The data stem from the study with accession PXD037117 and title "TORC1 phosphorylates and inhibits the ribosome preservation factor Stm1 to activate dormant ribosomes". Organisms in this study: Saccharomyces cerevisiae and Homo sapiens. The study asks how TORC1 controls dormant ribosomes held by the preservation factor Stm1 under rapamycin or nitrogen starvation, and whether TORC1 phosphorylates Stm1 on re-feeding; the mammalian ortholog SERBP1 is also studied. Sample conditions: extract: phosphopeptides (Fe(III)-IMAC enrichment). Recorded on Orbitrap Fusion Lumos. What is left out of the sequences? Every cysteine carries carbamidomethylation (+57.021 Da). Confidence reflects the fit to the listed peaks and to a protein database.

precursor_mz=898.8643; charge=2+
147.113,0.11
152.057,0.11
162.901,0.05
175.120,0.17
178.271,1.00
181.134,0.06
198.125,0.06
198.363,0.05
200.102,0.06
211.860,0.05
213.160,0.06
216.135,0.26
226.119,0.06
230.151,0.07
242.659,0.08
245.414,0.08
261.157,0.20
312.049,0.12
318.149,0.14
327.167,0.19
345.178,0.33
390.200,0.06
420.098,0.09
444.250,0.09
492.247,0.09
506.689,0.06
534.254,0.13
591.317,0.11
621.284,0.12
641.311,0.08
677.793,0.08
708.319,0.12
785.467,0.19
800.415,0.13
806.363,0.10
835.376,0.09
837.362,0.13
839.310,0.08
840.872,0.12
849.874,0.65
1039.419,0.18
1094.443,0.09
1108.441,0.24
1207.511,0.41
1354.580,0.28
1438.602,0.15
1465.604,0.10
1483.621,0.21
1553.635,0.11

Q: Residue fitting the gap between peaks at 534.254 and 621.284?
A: The gap comes to 87.030. The residue that fits is serine (S), residue mass 87.032.

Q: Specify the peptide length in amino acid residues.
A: Residues: 16.

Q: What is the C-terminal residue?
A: Lysine (K).

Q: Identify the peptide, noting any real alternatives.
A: SKEFVS[+79.9663]SDESSSGENK
Conf.: fairly confident
Not ruled out: SKEFVSS[+79.9663]DESSSGENK, doubtful
The doubt is over which residue is modified.

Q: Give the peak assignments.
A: 849.874 [p-H3PO4^2], 1207.511 [y12-H3PO4], 345.178 [b3], 1354.580 [y13-H3PO4], 216.135 [b2], 1108.441 [y11-H3PO4], 1483.621 [y14-H3PO4], 261.157 [y2], 327.167 [b3-H2O], 1039.419 [y10], 1438.602 [b14-H3PO4], 837.362 [y8], 534.254 [y5], 708.319 [y7], 621.284 [y6], 147.113 [y1], 591.317 [b5], 806.363 [y15-H3PO4^2], 492.247 [b4], 677.793 [y13-H3PO4^2], 390.200 [y3], 198.125 [b2-H2O]